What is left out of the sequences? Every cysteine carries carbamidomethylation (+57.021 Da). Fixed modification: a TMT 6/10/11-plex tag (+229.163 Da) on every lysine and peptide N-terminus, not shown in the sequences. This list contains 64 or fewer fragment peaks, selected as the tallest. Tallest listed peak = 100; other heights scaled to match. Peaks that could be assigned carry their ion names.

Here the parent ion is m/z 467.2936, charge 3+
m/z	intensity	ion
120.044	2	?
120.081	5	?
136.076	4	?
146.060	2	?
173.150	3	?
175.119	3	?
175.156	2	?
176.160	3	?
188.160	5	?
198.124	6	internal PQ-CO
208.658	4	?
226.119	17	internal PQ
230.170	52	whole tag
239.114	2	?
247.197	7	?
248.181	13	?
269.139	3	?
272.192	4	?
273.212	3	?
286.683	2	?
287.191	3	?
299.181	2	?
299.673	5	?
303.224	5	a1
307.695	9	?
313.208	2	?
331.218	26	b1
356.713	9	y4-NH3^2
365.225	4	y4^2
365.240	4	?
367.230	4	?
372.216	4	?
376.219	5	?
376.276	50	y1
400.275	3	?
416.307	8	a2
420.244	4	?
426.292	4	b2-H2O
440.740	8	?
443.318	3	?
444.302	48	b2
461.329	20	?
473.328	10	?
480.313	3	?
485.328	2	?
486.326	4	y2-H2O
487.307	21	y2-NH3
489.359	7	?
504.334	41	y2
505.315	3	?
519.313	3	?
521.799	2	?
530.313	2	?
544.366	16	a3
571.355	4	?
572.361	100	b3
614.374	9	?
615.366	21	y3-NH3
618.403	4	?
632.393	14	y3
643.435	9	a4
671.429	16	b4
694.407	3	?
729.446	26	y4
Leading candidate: TIQVPQQK
Confidence: 99%
Modifications: only the fixed ones; Chemical formula: C57[13C]8H112N14[15N]2O17; Precursor error: -0.8 ppm; Explained intensity: 72%; Bond coverage: 7 of 7; Species: Homo sapiens; Neutral mass: 1398.859 Da

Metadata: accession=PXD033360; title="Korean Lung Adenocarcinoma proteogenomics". Sample: Homo sapiens. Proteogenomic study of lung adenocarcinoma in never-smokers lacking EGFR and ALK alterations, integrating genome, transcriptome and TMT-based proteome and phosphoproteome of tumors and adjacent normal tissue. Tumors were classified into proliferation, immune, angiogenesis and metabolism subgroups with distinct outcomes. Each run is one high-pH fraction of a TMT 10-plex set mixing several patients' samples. The sample: material: lung tissue; clinical group: never-smoker lung adenocarcinoma without EGFR or ALK alteration; extract: tryptic peptides, high-pH reversed-phase fraction, global proteome; fraction: 10. The peptides result from digestion with trypsin. The fragmentation method was HCD, and the measurements were made on Q Exactive.